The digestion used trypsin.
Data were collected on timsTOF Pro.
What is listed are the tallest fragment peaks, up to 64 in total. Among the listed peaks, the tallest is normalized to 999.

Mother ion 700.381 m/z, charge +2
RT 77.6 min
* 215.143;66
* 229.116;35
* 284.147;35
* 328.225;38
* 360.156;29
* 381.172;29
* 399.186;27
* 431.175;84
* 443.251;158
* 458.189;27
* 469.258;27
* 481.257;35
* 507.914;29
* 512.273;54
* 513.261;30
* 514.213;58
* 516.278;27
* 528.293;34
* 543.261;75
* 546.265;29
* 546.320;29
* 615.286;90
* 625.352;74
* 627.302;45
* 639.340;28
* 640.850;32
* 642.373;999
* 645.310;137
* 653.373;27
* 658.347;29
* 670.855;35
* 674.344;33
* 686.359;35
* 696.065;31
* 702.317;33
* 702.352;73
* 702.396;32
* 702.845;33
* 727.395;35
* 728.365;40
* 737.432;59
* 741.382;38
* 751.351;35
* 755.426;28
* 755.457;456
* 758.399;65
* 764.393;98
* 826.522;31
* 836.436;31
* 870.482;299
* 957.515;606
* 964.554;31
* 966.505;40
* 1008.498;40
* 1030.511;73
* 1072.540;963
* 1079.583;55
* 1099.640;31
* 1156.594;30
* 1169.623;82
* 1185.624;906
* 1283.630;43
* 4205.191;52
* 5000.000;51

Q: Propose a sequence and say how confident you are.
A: TIIDSDLPWAIR
Conf.: secure

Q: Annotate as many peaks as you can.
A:
* 215.143 = b(2)
* 229.116 = int. ID
* 328.225 = b(3)
* 431.175 = int. IDSD
* 443.251 = b(4)
* 512.273 = b(5)-18
* 528.293 = y(4)-17
* 625.352 = y(5)-17
* 627.302 = b(6)-18
* 640.850 = y(11)-18^2
* 642.373 = y(5)
* 645.310 = b(6)
* 755.457 = y(6)
* 758.399 = b(7)
* 870.482 = y(7)
* 957.515 = y(8)
* 1072.540 = y(9)
* 1185.624 = y(10)

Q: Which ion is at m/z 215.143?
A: That's b(2) at m/z 215.143, in other words the first 2 residues (TI), charge 1+.

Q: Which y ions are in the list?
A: y5, y6, y7, y8, y9 and y10.

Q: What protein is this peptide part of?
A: CS domain-containing protein (BJG266_LOCUS54, A0A813M6E7, Adineta steineri), residues 84 to 95; number of other genes with the same peptide: 3.